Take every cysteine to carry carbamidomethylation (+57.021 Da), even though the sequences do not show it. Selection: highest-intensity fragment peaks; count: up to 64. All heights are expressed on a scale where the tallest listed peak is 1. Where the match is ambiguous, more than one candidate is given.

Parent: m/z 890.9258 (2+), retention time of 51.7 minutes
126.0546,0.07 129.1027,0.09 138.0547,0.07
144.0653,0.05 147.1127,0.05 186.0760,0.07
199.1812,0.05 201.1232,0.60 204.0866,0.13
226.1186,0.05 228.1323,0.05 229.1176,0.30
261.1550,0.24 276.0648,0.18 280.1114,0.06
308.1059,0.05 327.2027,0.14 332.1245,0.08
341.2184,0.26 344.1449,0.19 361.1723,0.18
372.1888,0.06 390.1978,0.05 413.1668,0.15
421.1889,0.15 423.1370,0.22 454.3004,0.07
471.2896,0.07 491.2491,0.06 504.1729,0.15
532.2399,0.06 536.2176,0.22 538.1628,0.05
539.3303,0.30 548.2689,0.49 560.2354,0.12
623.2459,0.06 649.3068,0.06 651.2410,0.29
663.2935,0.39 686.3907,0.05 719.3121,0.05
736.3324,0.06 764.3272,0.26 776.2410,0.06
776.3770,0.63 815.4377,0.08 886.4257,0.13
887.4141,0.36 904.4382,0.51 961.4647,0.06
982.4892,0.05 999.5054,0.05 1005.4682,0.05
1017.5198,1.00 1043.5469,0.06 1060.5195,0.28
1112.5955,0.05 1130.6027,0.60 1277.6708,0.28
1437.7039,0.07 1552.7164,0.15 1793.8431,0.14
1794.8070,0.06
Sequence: DIDCFLLQLDGTENK - near certain
Mods: only the fixed ones; Molecular formula: C76H121N19O28S; Theoretical neutral mass: 1779.8349 Da; Mass error: +1.2 ppm; Explained intensity: 71%; Cleavages seen: 13 of 14; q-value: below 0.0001; Observed mass: 1779.837 Da; Order not shown by the fragments: D1-I2
Ions assigned: 147.1127 (y1), 261.1550 (y2), 390.1978 (y3), 491.2491 (y4), 548.2689 (y5), 663.2935 (y6), 776.3770 (y7), 904.4382 (y8), 1017.5198 (y9), 1130.6027 (y10), 1277.6708 (y11), 1437.7039 (y12), 1552.7164 (y13), 229.1176 (b2), 344.1449 (b3), 504.1729 (b4), 651.2410 (b5), 764.3272 (b6), 1005.4682 (b8), 129.1027 (y1-H2O), 372.1888 (y3-H2O), 886.4257 (y8-H2O), 887.4141 (y8-NH3), 999.5054 (y9-H2O), 1112.5955 (y10-H2O), 201.1232 (a2), 623.2459 (a5), 736.3324 (a6), 276.0648 (int DC), 280.1114 (int CF-CO), 308.1059 (int CF), 421.1889 (int CFL), 536.2176 (int IDCF)

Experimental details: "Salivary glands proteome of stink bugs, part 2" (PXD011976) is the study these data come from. The sample derives from Nezara viridula. Conditions of this sample: material: salivary glands; sex and stage: mature female; extract: soluble protein extract, trypsin digest. Enzyme: trypsin. The instrument was Q Exactive Plus.